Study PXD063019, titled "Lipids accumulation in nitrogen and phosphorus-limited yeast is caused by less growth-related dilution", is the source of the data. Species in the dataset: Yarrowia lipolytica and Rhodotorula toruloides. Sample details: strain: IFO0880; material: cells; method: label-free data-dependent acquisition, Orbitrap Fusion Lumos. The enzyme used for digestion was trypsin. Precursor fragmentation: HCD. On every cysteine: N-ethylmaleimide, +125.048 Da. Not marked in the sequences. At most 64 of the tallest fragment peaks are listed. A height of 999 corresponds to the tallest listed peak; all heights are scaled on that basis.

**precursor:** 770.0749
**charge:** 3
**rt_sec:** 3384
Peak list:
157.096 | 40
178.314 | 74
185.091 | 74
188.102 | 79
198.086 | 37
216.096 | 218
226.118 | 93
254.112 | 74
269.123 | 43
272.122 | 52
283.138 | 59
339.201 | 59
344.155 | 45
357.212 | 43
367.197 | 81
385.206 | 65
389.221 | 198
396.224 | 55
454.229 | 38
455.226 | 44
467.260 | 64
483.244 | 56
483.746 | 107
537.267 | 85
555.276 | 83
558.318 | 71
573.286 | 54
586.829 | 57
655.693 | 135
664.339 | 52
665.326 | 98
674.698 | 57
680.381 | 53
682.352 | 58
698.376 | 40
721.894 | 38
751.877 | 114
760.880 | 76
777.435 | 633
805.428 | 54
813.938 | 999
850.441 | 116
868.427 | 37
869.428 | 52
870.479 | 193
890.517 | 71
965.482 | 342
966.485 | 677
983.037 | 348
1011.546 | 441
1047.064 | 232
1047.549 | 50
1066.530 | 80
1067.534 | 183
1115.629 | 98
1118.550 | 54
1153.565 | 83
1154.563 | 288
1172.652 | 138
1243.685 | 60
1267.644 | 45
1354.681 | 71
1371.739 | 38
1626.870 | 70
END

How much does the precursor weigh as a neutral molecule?
2307.203 Da, found by subtracting 1.00728 from the m/z and multiplying the difference by 3.

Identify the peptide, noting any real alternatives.
NTAGPQLPSAQAGPQLPPHLSAR
Confidence in the match: confident, 99%

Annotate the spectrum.
813.938,y16++
777.435,y7
1011.546,y20++
983.037,y19++
1047.064,y21++
216.096,b2
389.221,y7++
870.479,y17++
1172.652,y11
665.326,b7-NH3
1115.629,y10
226.118,int. PQ
188.102,a2
185.091,int. PS
890.517,y8
558.318,y10++
1626.870,y16
1243.685,y12
283.138,int. GPQ
339.201,int. PQL
682.352,b7
674.698,y20+++
586.829,y11++
396.224,int. GPQL
1118.550,b12-H2O
805.428,y16-NH3++
680.381,y6
664.339,b7-H2O
344.155,b4
455.226,int. PSAQA
269.123,b3-H2O
157.096,int. PS-CO
698.376,y21+++
721.894,y14++
1371.739,y13
198.086,b2-H2O